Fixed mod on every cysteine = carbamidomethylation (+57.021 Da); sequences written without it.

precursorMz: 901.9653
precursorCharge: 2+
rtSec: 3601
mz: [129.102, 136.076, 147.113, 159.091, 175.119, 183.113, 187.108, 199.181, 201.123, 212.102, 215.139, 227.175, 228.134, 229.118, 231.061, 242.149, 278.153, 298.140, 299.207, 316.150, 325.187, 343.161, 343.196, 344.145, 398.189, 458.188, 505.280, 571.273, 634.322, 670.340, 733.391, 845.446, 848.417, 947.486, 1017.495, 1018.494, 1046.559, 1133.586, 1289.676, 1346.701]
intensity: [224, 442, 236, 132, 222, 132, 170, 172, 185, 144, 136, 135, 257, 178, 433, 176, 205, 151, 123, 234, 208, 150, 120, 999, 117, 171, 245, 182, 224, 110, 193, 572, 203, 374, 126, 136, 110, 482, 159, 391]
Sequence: DDILGGVSVVDVENLMK
Reliability: tentative, 50%
Alternatives: DDLLGGVSVVDVENLMK - tentative, 50%
Mass alone cannot separate the I and L versions.
Measured neutral mass: 1801.916 Da
Fragment assignments (first sequence): 147.113 = y1+ | 278.153 = y2+ | 505.280 = y4+ | 634.322 = y5+ | 733.391 = y6+ | 848.417 = y7+ | 947.486 = y8+ | 1046.559 = y9+ | 1133.586 = y10+ | 1289.676 = y12+ | 1346.701 = y13+ | 231.061 = b2+ | 344.145 = b3+ | 571.273 = b6+ | 670.340 = b7+ | 129.102 = y1-H2O+ | 316.150 = a3+ | 187.108 = int(VS) | 199.181 = int(IL-CO) | 201.123 = int(DI-CO) | 227.175 = int(IL) | 228.134 = int(NL) | 229.118 = int(DI) | 343.161 = int(VEN) | 343.196 = int(GVSV) | 458.188 = int(DVEN)

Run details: Enzymatic digestion was performed using trypsin. Acquisition details: instrument Q Exactive, fragmentation HCD.